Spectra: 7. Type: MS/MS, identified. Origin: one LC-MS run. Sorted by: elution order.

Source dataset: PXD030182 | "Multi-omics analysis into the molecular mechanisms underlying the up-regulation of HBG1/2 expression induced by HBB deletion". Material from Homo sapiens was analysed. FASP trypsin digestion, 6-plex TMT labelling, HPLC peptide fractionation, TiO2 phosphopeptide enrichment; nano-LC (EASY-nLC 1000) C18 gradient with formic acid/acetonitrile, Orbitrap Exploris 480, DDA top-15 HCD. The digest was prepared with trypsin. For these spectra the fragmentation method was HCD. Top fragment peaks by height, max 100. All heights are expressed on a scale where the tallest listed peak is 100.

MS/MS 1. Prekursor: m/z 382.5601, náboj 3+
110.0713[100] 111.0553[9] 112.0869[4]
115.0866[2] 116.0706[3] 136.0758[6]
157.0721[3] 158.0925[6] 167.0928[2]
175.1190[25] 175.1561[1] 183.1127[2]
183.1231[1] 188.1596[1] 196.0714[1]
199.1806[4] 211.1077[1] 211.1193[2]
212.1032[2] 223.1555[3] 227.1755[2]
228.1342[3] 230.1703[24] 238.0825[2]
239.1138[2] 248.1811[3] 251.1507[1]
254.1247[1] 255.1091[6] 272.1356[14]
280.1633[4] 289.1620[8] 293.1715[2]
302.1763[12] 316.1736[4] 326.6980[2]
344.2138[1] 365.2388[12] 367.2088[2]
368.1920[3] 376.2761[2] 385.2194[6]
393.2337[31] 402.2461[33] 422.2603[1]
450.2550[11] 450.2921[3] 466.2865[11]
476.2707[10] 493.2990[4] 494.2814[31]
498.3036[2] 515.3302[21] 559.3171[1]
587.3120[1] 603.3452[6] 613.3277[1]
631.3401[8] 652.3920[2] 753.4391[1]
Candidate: [TMT6plex]-YTHILNR
Confidence in the match: 0.99
Could also be: none close
Intensity explained: 81%; Cleavages seen: 6 of 6; Organism: Homo sapiens
Peak identities:
| m/z | ion |
|---|---|
| 110.0713 | imm(H) |
| 112.0869 | imm(R-NH3) |
| 136.0758 | imm(Y) |
| 158.0925 | y1-NH3 |
| 175.1190 | y1 |
| 199.1806 | IL-CO internal |
| 211.1193 | TH-CO internal |
| 223.1555 | HI-CO internal |
| 227.1755 | IL internal |
| 228.1342 | LN internal |
| 230.1703 | cleaved tag |
| 239.1138 | TH internal |
| 251.1507 | HI internal |
| 272.1356 | y2-NH3 |
| 289.1620 | y2 |
| 316.1736 | b3^2+ |
| 326.6980 | y5^2+ |
| 365.2388 | a1 |
| 385.2194 | y3-NH3 |
| 393.2337 | b1 |
| 402.2461 | y3 |
| 466.2865 | a2 |
| 476.2707 | b2-H2O |
| 494.2814 | b2 |
| 498.3036 | y4-NH3 |
| 515.3302 | y4 |
| 603.3452 | a3 |
| 613.3277 | b3-H2O |
| 631.3401 | b3 |
| 652.3920 | y5 |
| 753.4391 | y6 |

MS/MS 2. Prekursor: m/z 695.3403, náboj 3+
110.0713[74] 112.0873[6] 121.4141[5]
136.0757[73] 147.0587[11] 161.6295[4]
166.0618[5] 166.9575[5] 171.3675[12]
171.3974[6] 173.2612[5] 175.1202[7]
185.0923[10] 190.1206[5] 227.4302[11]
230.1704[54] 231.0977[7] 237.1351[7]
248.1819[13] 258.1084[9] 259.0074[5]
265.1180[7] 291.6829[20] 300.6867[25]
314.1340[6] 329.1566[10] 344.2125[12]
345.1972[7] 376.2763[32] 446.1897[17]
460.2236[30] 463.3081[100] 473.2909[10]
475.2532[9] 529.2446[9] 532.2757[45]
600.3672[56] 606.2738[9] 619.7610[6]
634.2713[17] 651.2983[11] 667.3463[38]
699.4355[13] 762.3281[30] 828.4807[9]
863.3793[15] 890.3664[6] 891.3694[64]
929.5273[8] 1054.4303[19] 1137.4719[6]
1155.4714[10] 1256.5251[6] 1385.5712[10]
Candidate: [+229.1629]-DDC[+71.0371]QEYTTEVHSK[+229.1629]
Confidence in the match: 0.90
Could also be: none close
Organism: Homo sapiens
Peak identities:
| m/z | ion |
|---|---|
| 110.0713 | imm(H) |
| 136.0757 | imm(Y) |
| 230.1704 | cleaved tag |
| 231.0977 | TE internal |
| 237.1351 | VH internal |
| 258.1084 | QE internal |
| 265.1180 | YT internal |
| 291.6829 | y3-H2O^2+ |
| 300.6867 | y3^2+ |
| 345.1972 | b1 |
| 376.2763 | y1 |
| 460.2236 | b2 |
| 463.3081 | y2 |
| 600.3672 | y3 |
| 606.2738 | a3 |
| 634.2713 | b3 |
| 699.4355 | y4 |
| 762.3281 | b4 |
| 828.4807 | y5 |
| 863.3793 | a5 |
| 891.3694 | b5 |
| 929.5273 | y6 |
| 1054.4303 | b6 |
| 1137.4719 | b7-H2O |
| 1155.4714 | b7 |
| 1256.5251 | b8 |
| 1385.5712 | b9 |

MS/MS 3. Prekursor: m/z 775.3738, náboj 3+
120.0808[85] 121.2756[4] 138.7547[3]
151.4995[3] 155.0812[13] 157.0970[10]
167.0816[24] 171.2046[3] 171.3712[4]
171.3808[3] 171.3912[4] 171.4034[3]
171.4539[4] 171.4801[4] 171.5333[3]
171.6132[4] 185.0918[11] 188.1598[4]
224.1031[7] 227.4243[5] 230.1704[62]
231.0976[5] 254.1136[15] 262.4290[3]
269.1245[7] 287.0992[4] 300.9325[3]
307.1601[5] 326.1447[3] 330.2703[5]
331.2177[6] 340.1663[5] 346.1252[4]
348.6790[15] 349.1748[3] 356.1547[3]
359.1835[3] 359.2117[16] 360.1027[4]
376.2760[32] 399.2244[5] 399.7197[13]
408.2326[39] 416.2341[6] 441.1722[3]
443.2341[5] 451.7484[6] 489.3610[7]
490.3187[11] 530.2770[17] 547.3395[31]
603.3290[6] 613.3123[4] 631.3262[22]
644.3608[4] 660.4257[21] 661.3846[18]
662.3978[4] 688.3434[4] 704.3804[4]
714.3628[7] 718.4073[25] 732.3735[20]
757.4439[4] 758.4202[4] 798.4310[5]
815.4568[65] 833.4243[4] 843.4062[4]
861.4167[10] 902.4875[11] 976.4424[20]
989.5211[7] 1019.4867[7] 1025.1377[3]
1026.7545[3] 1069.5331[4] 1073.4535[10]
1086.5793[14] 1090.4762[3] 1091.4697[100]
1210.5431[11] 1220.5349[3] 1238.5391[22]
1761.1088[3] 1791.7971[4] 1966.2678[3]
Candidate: [TMT6plex]-EGNTTEDDFPSSPGNGNK[TMT6plex]
Confidence in the match: 0.99
Could also be: none close
Intensity explained: 80%; Cleavages seen: 17 of 17; Organism: Homo sapiens
Peak identities:
| m/z | ion |
|---|---|
| 120.0808 | imm(F) |
| 155.0812 | PG internal |
| 157.0970 | PS-CO internal |
| 167.0816 | PS-H2O internal |
| 185.0918 | PS internal |
| 230.1704 | cleaved tag |
| 231.0976 | TE internal |
| 269.1245 | PGN internal |
| 326.1447 | PGNG internal |
| 331.2177 | a1 |
| 346.1252 | TED internal |
| 356.1547 | SPGN internal |
| 359.2117 | b1 |
| 360.1027 | EDD internal |
| 376.2760 | y1 |
| 399.7197 | y6-NH3^2+ |
| 408.2326 | y6^2+ |
| 416.2341 | b2 |
| 443.2341 | y7-NH3^2+ |
| 451.7484 | y7^2+ |
| 490.3187 | y2 |
| 530.2770 | b3 |
| 547.3395 | y3 |
| 603.3290 | a4 |
| 613.3123 | b4-H2O |
| 631.3262 | b4 |
| 644.3608 | y4-NH3 |
| 661.3846 | y4 |
| 704.3804 | a5 |
| 714.3628 | b5-H2O |
| 718.4073 | y5 |
| 732.3735 | b5 |
| 798.4310 | y6-NH3 |
| 815.4568 | y6 |
| 833.4243 | a6 |
| 843.4062 | b6-H2O |
| 861.4167 | b6 |
| 902.4875 | y7 |
| 976.4424 | b7 |
| 989.5211 | y8 |
| 1073.4535 | b8-H2O |
| 1086.5793 | y9 |
| 1091.4697 | b8 |
| 1210.5431 | a9 |
| 1220.5349 | b9-H2O |
| 1238.5391 | b9 |

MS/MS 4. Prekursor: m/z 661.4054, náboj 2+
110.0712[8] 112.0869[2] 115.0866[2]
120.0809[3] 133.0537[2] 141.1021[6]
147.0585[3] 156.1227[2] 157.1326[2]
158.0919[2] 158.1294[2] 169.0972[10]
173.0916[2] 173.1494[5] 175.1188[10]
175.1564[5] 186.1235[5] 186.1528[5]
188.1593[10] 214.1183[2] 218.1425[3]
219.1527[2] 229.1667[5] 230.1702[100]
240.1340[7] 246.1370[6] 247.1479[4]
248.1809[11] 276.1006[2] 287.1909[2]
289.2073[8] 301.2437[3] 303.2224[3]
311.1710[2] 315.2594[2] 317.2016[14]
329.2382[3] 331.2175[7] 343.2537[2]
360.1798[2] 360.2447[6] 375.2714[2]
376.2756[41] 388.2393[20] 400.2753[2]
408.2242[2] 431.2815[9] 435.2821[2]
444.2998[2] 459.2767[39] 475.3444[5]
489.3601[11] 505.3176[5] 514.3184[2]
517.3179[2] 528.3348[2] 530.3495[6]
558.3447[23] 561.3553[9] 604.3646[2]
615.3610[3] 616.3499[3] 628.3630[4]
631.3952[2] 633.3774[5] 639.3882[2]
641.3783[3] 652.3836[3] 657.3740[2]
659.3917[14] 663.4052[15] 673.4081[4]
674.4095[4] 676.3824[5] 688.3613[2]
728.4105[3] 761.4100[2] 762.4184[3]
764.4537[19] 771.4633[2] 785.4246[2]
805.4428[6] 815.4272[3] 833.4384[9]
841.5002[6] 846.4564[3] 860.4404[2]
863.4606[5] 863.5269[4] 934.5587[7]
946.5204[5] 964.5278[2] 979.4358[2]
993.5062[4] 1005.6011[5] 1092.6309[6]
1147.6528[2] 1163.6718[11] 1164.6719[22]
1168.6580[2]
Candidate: [+229.1629]-SAAVTC[+71.0371]LK[+229.1629]
Confidence in the match: 0.90
Could also be: none close
Organism: Homo sapiens
Peak identities:
| m/z | ion |
|---|---|
| 230.1702 | cleaved tag |
| 289.2073 | a1 |
| 317.2016 | b1 |
| 360.2447 | a2 |
| 376.2756 | y1 |
| 388.2393 | b2 |
| 431.2815 | a3 |
| 459.2767 | b3 |
| 489.3601 | y2 |
| 530.3495 | a4 |
| 558.3447 | b4 |
| 631.3952 | a5 |
| 641.3783 | b5-H2O |
| 659.3917 | b5 |
| 663.4052 | y3 |
| 764.4537 | y4 |
| 805.4428 | a6 |
| 815.4272 | b6-H2O |
| 833.4384 | b6 |
| 863.5269 | y5 |
| 934.5587 | y6 |
| 946.5204 | b7 |
| 1005.6011 | y7 |

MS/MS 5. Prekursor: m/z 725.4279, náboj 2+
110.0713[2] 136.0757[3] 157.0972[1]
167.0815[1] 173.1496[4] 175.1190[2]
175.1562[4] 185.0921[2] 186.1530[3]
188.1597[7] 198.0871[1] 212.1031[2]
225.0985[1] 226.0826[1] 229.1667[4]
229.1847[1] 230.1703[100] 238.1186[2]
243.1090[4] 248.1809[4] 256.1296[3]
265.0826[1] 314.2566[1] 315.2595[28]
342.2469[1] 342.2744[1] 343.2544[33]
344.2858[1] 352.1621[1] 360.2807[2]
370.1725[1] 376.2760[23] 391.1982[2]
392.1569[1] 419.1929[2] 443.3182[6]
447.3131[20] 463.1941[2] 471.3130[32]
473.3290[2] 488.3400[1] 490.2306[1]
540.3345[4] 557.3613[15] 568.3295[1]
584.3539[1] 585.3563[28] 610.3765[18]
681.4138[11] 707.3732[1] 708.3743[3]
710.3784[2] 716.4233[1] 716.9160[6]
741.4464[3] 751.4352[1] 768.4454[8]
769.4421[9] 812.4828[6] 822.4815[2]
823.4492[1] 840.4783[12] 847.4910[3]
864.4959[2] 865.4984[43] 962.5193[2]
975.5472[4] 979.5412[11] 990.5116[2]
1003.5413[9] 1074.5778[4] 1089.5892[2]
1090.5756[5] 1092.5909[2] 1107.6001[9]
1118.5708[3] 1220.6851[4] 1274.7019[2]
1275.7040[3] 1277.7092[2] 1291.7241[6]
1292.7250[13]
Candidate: [TMT6plex]-IQNPSAYAK[TMT6plex]
Confidence in the match: 0.99
Could also be: none close
Intensity explained: 82%; Cleavages seen: 8 of 8; Organism: Homo sapiens
Peak identities:
| m/z | ion |
|---|---|
| 136.0757 | imm(Y) |
| 157.0972 | PS-CO internal |
| 167.0815 | PS-H2O internal |
| 185.0921 | PS internal |
| 212.1031 | NP internal |
| 230.1703 | cleaved tag |
| 238.1186 | PSA-H2O internal |
| 243.1090 | QN internal |
| 256.1296 | PSA internal |
| 315.2595 | a1 |
| 343.2544 | b1 |
| 370.1725 | NPSA internal |
| 376.2760 | y1 |
| 419.1929 | PSAY internal |
| 443.3182 | a2 |
| 447.3131 | y2 |
| 471.3130 | b2 |
| 490.2306 | PSAYA internal |
| 557.3613 | a3 |
| 568.3295 | b3-NH3 |
| 585.3563 | b3 |
| 610.3765 | y3 |
| 681.4138 | y4 |
| 716.4233 | p-H2O^2+ |
| 716.9160 | p-NH3^2+ |
| 741.4464 | a5 |
| 751.4352 | b5-H2O |
| 768.4454 | y5 |
| 769.4421 | b5 |
| 812.4828 | a6 |
| 823.4492 | b6-NH3 |
| 840.4783 | b6 |
| 847.4910 | y6-H2O |
| 865.4984 | y6 |
| 962.5193 | y7-NH3 |
| 975.5472 | a7 |
| 979.5412 | y7 |
| 1003.5413 | b7 |
| 1074.5778 | b8 |
| 1089.5892 | y8-H2O |
| 1090.5756 | y8-NH3 |
| 1107.6001 | y8 |

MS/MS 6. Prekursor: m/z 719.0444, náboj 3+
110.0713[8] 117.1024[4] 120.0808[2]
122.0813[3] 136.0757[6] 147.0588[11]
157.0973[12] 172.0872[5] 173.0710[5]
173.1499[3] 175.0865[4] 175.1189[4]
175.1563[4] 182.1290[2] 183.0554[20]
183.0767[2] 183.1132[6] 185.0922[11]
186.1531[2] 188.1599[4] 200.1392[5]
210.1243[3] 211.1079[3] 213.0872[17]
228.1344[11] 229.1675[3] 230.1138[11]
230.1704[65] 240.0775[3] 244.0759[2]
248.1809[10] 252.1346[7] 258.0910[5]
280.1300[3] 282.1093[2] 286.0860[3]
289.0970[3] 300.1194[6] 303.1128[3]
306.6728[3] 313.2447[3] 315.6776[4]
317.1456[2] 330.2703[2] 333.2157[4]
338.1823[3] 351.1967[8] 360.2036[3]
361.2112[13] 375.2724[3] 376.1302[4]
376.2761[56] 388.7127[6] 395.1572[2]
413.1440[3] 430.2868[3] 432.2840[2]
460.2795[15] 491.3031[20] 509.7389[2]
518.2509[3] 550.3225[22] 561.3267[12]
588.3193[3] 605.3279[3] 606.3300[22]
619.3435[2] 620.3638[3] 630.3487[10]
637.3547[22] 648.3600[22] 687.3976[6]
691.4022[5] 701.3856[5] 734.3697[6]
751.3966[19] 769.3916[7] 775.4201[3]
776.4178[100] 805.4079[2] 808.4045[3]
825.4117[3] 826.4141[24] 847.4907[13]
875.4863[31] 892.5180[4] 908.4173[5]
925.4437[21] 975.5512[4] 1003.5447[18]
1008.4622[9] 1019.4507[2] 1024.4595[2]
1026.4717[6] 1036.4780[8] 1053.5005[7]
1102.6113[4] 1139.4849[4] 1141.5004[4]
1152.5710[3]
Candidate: [+229.1629]-MVTSAGVQVQC[+71.0371]NSC[+71.0371]K[+229.1629]
Confidence in the match: 0.90
Could also be: none close
Organism: Homo sapiens
Peak identities:
| m/z | ion |
|---|---|
| 157.0973 | GV internal |
| 200.1392 | VQ-CO internal |
| 228.1344 | VQ internal |
| 230.1704 | cleaved tag |
| 289.0970 | C[+71.0371]N internal |
| 303.1128 | QC[+71.0371] internal |
| 317.1456 | TSAG internal |
| 333.2157 | a1 |
| 361.2112 | b1 |
| 376.1302 | C[+71.0371]NS internal |
| 376.2761 | y1 |
| 432.2840 | a2 |
| 460.2795 | b2 |
| 518.2509 | y6-H2O^2+ |
| 550.3225 | y2 |
| 561.3267 | b3 |
| 619.3435 | y3-H2O |
| 620.3638 | a4 |
| 630.3487 | b4-H2O |
| 637.3547 | y3 |
| 648.3600 | b4 |
| 701.3856 | b5-H2O |
| 734.3697 | y4-NH3 |
| 751.3966 | y4 |
| 776.4178 | b6 |
| 847.4907 | a7 |
| 875.4863 | b7 |
| 908.4173 | y5-NH3 |
| 925.4437 | y5 |
| 975.5512 | a8 |
| 1003.5447 | b8 |
| 1036.4780 | y6-NH3 |
| 1053.5005 | y6 |
| 1102.6113 | b9 |
| 1152.5710 | y7 |

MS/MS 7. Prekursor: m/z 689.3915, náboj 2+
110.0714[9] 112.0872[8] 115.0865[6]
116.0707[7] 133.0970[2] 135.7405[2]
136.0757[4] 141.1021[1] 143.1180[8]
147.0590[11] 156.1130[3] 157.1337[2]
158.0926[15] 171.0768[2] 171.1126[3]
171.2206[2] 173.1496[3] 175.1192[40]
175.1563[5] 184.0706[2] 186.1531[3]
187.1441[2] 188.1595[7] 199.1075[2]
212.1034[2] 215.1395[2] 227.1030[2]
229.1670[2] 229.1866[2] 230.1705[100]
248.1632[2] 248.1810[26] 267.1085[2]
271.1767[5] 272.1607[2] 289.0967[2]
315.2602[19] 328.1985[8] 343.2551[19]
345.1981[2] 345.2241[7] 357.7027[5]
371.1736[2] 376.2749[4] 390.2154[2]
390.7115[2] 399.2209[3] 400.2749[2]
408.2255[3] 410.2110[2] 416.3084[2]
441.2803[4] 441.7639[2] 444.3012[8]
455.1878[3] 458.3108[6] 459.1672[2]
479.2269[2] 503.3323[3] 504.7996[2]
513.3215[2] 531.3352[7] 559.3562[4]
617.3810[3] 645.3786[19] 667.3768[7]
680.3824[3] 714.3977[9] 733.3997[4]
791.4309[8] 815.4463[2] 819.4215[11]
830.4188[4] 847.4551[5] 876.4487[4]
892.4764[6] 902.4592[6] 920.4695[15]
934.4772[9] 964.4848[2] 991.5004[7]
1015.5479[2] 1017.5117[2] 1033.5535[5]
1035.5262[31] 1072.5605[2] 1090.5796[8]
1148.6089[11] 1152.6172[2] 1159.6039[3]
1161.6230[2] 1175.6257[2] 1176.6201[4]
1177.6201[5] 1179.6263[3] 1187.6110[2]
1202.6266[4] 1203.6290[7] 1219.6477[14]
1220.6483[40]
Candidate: [+229.1629]-ITSNC[+71.0371]TIGLR
Confidence in the match: 0.90
Could also be: none close
Organism: Homo sapiens
Peak identities:
| m/z | ion |
|---|---|
| 112.0872 | imm(R-NH3) |
| 158.0926 | y1-NH3 |
| 175.1192 | y1 |
| 230.1705 | cleaved tag |
| 271.1767 | y2-NH3 |
| 272.1607 | TIG internal |
| 315.2602 | a1 |
| 328.1985 | y3-NH3 |
| 343.2551 | b1 |
| 345.2241 | y3 |
| 416.3084 | a2 |
| 441.2803 | y4-NH3 |
| 444.3012 | b2 |
| 458.3108 | y4 |
| 503.3323 | a3 |
| 513.3215 | b3-H2O |
| 531.3352 | b3 |
| 559.3562 | y5 |
| 617.3810 | a4 |
| 645.3786 | b4 |
| 680.3824 | p-H2O^2+ |
| 733.3997 | y6 |
| 791.4309 | a5 |
| 819.4215 | b5 |
| 830.4188 | y7-NH3 |
| 847.4551 | y7 |
| 892.4764 | a6 |
| 902.4592 | b6-H2O |
| 920.4695 | b6 |
| 934.4772 | y8 |
| 1015.5479 | b7-H2O |
| 1017.5117 | y9-H2O |
| 1033.5535 | b7 |
| 1035.5262 | y9 |
| 1072.5605 | b8-H2O |
| 1090.5796 | b8 |